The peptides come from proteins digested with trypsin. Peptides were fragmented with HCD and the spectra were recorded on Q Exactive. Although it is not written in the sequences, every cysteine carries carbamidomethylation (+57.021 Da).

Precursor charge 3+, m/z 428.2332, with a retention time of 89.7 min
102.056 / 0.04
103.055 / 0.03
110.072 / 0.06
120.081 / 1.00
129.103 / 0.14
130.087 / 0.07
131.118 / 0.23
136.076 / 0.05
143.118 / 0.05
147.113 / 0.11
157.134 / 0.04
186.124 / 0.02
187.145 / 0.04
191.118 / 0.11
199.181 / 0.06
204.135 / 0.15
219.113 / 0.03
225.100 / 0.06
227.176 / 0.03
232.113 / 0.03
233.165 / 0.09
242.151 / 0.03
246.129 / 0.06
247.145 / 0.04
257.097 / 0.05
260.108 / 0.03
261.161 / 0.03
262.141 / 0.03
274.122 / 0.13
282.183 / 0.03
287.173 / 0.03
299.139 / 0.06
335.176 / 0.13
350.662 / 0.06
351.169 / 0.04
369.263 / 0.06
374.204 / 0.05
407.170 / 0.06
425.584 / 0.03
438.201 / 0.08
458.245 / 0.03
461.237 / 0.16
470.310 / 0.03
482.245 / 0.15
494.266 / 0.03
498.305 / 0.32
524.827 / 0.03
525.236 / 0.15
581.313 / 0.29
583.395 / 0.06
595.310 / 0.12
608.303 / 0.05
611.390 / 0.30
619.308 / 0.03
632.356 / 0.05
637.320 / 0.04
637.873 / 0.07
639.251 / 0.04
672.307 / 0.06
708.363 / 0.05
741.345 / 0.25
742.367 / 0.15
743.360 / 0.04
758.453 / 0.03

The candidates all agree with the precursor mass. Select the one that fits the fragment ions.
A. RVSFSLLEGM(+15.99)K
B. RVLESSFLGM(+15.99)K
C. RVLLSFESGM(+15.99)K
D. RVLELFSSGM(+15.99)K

It is D, RVLELFSSGM(+15.99)K.

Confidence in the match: high
Ions assigned:
Imm-E 102.056
Imm-F 120.081
y1-H2O 129.103
y1-NH3 130.087
y1 147.113
y3-CH4SO 287.173
y3 351.169
b3 369.263
y4-CH4SO 374.204
y4 438.201
y5-CH4SO 461.237
a4 470.310
b4 498.305
y5 525.236
a5 583.395
y6-CH4SO 608.303
b5 611.390
y6 672.307
b6 758.453
Probable second peptide in the scan: LCVFMGK (2+), giving y2 204.135, b2 274.122, y3 335.176, y4 482.245, y5 581.313, y6 741.345